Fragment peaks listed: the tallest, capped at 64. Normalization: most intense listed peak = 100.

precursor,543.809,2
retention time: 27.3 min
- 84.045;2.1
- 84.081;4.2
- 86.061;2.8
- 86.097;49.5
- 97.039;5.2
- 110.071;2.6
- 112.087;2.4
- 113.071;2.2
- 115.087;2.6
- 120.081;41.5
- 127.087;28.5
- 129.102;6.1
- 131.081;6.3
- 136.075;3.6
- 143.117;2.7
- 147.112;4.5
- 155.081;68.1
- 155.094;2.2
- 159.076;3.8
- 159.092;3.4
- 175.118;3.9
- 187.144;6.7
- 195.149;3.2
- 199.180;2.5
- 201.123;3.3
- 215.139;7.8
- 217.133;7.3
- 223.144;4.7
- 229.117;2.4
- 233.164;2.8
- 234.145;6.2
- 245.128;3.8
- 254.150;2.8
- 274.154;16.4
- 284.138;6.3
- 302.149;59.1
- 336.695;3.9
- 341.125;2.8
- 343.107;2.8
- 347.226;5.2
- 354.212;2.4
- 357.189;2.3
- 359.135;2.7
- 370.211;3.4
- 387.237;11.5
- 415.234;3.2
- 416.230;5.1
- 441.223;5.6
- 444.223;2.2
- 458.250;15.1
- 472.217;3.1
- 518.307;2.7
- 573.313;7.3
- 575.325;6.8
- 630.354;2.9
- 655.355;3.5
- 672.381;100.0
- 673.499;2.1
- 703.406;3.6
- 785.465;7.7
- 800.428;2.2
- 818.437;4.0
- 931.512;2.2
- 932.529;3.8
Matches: {"GPFLPGFRPV": "99%"}
Molecular formula: C54H79N13O11; Share of listed intensity explained: 75%; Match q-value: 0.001; Protein match: 4-hydroxyphenylpyruvate dioxygenase-like protein (HPDL, Q96IR7); Position in protein: 140-149; Organism: Homo sapiens; Neutral mass: 1085.603 Da
Labelled peaks: Imm-L/I (86.097), Imm-R-NH3 (112.087), Imm-F (120.081), a(2)+ (127.087), b(2)+ (155.081), y(2)+ (215.139), internal-PF-CO (217.133), internal-PF (245.128), a(3)+ (274.154), b(3)-H2O+ (284.138), b(3)+ (302.149), y(6)++ (336.695), y(3)-NH3+ (354.212), a(4)+ (387.237), b(4)+ (415.234), internal-PGFR (458.250), y(4)+ (518.307), y(5)+ (575.325), y(6)-NH3+ (655.355), y(6)+ (672.381), y(7)+ (785.465), y(8)+ (932.529)

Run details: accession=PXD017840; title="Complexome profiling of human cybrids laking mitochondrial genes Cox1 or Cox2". Species of origin: Homo sapiens. Conditions of this sample: run type: fraction series; strain: 143B osteosarcoma-derived cybrid; genotype: lacking mitochondrial MT-CO1 (Cox1); extract: blue-native gel slice, in-gel tryptic digest; fraction: 32. Peptides were produced with trypsin as the protease. Acquired on Q Exactive with HCD.